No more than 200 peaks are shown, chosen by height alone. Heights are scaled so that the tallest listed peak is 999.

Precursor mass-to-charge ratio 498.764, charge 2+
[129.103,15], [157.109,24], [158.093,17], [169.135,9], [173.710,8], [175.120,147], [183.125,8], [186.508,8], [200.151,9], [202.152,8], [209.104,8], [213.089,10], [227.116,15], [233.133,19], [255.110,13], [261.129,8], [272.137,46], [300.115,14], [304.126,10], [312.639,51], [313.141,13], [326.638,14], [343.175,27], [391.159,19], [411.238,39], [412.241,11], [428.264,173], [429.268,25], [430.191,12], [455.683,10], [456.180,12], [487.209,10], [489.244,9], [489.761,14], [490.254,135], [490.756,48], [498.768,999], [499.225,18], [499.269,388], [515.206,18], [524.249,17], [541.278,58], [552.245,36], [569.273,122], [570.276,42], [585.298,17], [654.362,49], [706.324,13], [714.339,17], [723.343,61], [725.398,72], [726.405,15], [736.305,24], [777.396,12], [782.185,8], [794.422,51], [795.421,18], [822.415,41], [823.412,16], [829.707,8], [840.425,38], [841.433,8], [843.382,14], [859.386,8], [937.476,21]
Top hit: RDAPEPGVR
Certainty: 99%
Mods: none; Chemical formula: C41H69N15O14; Calculated mass: 995.5148 Da; Explained intensity: 85%; Specificity: one end was not made by the enzyme; Order not fixed by the main ion series: P4-E5, P6-G7
Peak assignments: [(157.109, "y1-H2O"), (158.093, "y1-NH3"), (175.120, "y1"), (255.110, "b2-NH3"), (272.137, "b2"), (343.175, "b3"), (411.238, "y4-NH3"), (412.241, "y4-NH3 iso1"), (428.264, "y4"), (429.268, "y4 iso1"), (489.761, "parent-H2O++"), (490.254, "parent-NH3++"), (490.756, "parent-NH3++ iso1"), (498.768, "parent++"), (499.269, "parent++ iso1"), (541.278, "a5"), (552.245, "b5-NH3"), (569.273, "b5"), (570.276, "b5 iso1"), (654.362, "y6"), (706.324, "b7-NH3"), (723.343, "b7"), (725.398, "y7"), (726.405, "y7 iso1"), (794.422, "a8"), (795.421, "a8 iso1"), (822.415, "b8"), (823.412, "b8 iso1"), (840.425, "y8"), (841.433, "y8 iso1")]

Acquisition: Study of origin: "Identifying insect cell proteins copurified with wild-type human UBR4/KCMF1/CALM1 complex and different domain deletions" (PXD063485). The sample material stems from Trichoplusia ni. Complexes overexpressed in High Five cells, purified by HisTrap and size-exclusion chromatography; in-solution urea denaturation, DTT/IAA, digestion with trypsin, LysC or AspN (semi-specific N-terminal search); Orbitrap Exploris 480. Conditions of this sample: strain: High Five cells; material: purified recombinant human UBR4/KCMF1/CALM1 complex with copurified insect proteins; extract: HisTrap affinity and size-exclusion purification. The protease here was trypsin. MS/MS on Orbitrap Exploris 480, fragmentation by HCD.